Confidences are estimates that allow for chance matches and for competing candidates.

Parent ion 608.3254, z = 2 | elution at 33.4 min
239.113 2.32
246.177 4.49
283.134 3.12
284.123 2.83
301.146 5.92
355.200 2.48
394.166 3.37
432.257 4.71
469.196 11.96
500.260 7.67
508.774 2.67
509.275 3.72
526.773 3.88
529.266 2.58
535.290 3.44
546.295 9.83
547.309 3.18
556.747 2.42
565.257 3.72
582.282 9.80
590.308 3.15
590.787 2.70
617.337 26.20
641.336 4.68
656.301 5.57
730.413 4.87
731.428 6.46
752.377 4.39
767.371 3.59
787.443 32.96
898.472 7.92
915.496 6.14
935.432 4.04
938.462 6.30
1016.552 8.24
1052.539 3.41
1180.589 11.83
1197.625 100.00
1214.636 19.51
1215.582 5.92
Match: QATQGLANWVK
Confidence: 99%
Modifications: none
Molecular formula: C54H86N16O16
Matched intensity: 44%
Bond coverage: 8 of 10
Residues the ladder does not order: Q1-A2, V10-K11
Peak annotations: 787.443 y7; 617.337 y5; 469.196 b5-NH3; 546.295 y4; 582.282 b6-NH3; 1016.552 y9; 898.472 y8-NH3; 500.260 y9-NH3++; 915.496 y8; 301.146 b3; 730.413 y6; 432.257 y3; 246.177 y2; 767.371 b8-NH3; 535.290 y10-H2O++; 283.134 b3-H2O; 284.123 b3-NH3; 508.774 y9++; 529.266 y4-NH3

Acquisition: Digested with trypsin.